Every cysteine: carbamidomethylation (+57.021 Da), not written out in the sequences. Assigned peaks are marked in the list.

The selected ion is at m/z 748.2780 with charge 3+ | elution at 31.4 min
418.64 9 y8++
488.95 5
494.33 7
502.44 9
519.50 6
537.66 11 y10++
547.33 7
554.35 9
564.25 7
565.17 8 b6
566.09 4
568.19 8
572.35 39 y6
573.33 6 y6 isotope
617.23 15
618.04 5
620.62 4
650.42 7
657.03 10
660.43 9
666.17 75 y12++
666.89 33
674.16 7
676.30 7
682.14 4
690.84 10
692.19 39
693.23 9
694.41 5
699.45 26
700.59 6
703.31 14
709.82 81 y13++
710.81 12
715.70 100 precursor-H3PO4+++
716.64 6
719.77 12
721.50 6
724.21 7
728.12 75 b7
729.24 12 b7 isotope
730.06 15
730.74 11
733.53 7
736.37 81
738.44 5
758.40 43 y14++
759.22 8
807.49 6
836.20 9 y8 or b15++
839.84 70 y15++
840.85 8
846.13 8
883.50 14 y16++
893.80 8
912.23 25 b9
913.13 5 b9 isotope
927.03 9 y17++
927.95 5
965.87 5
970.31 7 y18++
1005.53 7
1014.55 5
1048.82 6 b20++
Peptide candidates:
#1 STDSSSYPSPCAS[Phospho]PS[Phospho]PPSSGK | 0.95
Modified residues: phosphorylation on S13 and phosphorylation on S15
Molecular formula: C85H133N23O42P2S
Matched intensity: 55%
Bond coverage: 11 of 20
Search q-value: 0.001
Protein match: 3'-5' RNA helicase YTHDC2 (Ythdc2, B2RR83)
Taxon: Mus musculus
Observed mass: 2241.812 Da
Order not fixed by the main ion series: S1-D3, P10-C11, A12-S13, P14-S15, P16-G20

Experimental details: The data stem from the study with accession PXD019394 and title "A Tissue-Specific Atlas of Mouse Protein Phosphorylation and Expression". Source organism: Mus musculus. Sample conditions: run type: fraction series; material: testis; extract: phosphopeptides, SCX-IMAC enrichment; fraction: 2. The peptides result from digestion with trypsin. Acquired on LTQ Orbitrap with CID. Low-resolution MS/MS; allow 0.5 m/z on fragment masses.